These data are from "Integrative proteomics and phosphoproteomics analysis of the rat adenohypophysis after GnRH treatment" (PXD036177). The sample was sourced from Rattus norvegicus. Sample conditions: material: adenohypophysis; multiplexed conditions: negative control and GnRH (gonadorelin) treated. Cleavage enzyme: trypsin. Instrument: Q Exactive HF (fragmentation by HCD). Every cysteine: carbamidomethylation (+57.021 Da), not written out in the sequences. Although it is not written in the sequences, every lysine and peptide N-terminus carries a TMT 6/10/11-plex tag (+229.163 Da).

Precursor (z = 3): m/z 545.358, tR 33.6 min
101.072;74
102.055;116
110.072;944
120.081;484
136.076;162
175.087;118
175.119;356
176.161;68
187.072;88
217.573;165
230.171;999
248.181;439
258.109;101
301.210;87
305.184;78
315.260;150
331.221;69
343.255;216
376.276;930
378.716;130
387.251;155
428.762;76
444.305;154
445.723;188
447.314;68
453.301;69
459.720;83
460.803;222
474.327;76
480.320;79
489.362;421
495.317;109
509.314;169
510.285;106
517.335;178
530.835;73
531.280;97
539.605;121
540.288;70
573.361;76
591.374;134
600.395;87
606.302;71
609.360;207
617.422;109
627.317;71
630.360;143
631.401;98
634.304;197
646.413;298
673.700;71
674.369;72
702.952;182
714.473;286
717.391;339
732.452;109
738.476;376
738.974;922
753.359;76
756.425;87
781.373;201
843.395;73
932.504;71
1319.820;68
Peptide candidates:
1) IGYKPQLK: 99%
Mods: only the fixed ones; Chemical formula: C69[13C]12H135N14[15N]3O17; Calculated monoisotopic mass: 1633.0535 Da; Share of listed intensity explained: 32%; Cleavages seen: 5 of 7; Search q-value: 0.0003; Protein's organism: Rattus norvegicus; Neutral mass: 1633.052 Da; Residues the ladder does not order: G2-K4
Fragment assignments:
immonium Q	101.072
immonium Y	136.076
cleaved tag	230.171
a1	315.260
b1	343.255
y1	376.276
b4++	460.803
y2	489.362
b6++	573.361
y3-NH3	600.395
y3	617.422
y7++	646.413
y4	714.473